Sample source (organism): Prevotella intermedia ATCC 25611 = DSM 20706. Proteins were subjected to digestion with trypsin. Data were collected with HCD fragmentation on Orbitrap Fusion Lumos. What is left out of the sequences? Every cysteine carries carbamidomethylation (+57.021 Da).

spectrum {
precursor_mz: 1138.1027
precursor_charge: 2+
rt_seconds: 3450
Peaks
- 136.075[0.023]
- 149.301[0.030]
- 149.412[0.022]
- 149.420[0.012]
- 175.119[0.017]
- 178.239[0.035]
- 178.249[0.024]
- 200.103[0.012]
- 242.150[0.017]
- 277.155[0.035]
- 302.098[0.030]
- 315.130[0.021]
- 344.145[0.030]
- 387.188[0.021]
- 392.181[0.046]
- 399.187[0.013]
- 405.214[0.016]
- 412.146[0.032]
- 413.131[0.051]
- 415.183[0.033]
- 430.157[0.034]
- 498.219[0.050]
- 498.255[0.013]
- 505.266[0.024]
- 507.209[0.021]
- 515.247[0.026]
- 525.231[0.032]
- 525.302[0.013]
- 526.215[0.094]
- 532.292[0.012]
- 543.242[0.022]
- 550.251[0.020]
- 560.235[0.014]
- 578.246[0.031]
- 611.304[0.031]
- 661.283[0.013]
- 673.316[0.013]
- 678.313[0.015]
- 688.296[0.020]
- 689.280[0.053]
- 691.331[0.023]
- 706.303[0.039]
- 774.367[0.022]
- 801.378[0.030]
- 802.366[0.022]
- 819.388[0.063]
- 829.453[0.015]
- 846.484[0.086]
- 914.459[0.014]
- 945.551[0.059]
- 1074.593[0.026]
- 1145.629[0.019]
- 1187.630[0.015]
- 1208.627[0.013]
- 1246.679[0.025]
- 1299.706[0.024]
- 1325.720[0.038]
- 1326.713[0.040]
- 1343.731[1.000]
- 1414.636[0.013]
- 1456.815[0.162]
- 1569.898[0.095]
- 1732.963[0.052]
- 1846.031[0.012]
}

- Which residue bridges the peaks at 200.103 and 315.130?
  The separation is 115.027, consistent with aspartate (D) at residue mass 115.027.

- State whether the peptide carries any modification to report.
  The answer is no.

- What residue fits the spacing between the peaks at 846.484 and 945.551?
  The peaks are 99.067 apart, matching valine (V) with residue mass 99.068.

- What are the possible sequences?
  #1 QADDLYLIPTAEVPVTNIFR (confidence 99%)

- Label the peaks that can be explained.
  136.075 [Imm-Y], 175.119 [y(1)], 200.103 [b(2)], 277.155 [int(LY)], 302.098 [int(ADD)], 315.130 [b(3)], 344.145 [int(DDL)], 392.181 [int(DLY)], 399.187 [int(PTAE)], 412.146 [b(4)-H2O], 413.131 [b(4)-NH3], 415.183 [int(ADDL)], 430.157 [b(4)], 498.255 [int(PTAEV)], 505.266 [int(DLYL)], 507.209 [int(DDLY)], 515.247 [a(5)], 525.231 [b(5)-H2O], 525.302 [int(PVTNI)], 526.215 [b(5)-NH3], 532.292 [y(4)-NH3], 543.242 [b(5)], 678.313 [a(6)], 688.296 [b(6)-H2O], 689.280 [b(6)-NH3], 706.303 [b(6)], 801.378 [b(7)-H2O], 802.366 [b(7)-NH3], 819.388 [b(7)], 829.453 [y(7)-NH3], 846.484 [y(7)], 914.459 [b(8)-H2O], 945.551 [y(8)], 1074.593 [y(9)], 1145.629 [y(10)], 1246.679 [y(11)], 1325.720 [y(12)-H2O], 1326.713 [y(12)-NH3], 1343.731 [y(12)], 1456.815 [y(13)], 1569.898 [y(14)], 1732.963 [y(15)], 1846.031 [y(16)]

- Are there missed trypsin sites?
  The peptide contains none.

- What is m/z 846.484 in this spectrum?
  The peak at m/z 846.484 is y(7): the last 7 residues (PVTNIFR), charge 1+.

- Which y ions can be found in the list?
  y1, y7, y8, y9, y10, y11, y12, y13, y14, y15 and y16.